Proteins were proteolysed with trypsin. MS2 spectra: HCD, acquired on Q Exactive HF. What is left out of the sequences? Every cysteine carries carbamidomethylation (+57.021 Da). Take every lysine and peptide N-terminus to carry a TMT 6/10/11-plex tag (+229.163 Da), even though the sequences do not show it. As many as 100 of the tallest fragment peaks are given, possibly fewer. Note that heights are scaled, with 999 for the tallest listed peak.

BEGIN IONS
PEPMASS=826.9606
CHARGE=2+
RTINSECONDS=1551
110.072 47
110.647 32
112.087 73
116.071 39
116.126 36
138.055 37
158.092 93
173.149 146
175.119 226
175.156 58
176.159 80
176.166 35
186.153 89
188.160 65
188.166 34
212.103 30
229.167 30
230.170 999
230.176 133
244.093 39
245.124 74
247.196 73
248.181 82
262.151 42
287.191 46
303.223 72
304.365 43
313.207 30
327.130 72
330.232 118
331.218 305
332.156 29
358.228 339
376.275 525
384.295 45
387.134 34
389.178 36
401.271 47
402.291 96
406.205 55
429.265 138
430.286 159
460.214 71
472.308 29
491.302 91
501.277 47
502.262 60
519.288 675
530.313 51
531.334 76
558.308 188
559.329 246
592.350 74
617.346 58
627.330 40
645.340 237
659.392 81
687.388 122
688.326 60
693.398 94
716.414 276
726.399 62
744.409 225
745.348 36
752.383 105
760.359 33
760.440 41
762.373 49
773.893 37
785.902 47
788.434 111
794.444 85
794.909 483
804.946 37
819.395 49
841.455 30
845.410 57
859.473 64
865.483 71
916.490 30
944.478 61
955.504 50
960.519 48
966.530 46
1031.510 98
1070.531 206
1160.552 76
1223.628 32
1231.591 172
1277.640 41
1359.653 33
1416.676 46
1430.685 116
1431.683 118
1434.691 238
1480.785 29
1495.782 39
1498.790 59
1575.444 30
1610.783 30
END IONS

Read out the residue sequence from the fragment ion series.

Since the precursor at m/z 826.9606 has charge 2+, its neutral mass is 1651.907 Da.

The y-ion series, read from the C-terminus, with a start of 19.018 (water plus a proton):
y1 376.275: +357.257 = K(+229.16)
y2 491.302: +115.027 = a mass that would fit D
y3 592.350: +101.048 = T
y4 693.398: +101.048 = T
y5 794.444: +101.046 = T
y6 865.483: +71.039 = A
y7 966.530: +101.047 = T
y9 1223.628: +257.098 = a gap that fits A + W, or C(+57.02) + P, or E + Q (order open)
Last y ion to MH+: 429.29 = a gap that fits L/I + S, or T + V, after taking off the terminal +229.16 (order open)

b ions read from the N-terminal end; the starting point is a proton (1.007):
b1 331.218: +330.211 = T with the terminal +229.16
b2 430.286: +99.068 = V
b3 559.329: +129.043 = E
b4 687.388: +128.059 = Q
b5 788.434: +101.046 = T
b6 859.473: +71.039 = A
b7 960.519: +101.046 = T
b ion 1277.640: +317.121 = a gap that fits M + W (order open)
Gap from the last b ion to MH+ - H2O: 357.26 = K(+229.16)

Sequence with mass gaps: TVEQTATTT[115.027]K.

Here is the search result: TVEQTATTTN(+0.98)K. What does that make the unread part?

The gap of 115.027 is N(+0.98), calculated 115.027.
Total: 1651.903 Da calculated, 1651.907 Da from the precursor.

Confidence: confident
Labelled peaks:
cleaved tag 230.170
a1+ 303.223
b1+ 331.218
y1+ 376.275
a2+ 402.291
b2+ 430.286
y2+ 491.302
a3+ 531.334
b3+ 559.329
y3+ 592.350
a4+ 659.392
b4+ 687.388
y4+ 693.398
a5+ 760.440
b5+ 788.434
y5+ 794.444
b6-H2O+ 841.455
b6+ 859.473
y6+ 865.483
b7+ 960.519
y7+ 966.530
y9+ 1223.628
b10+ 1277.640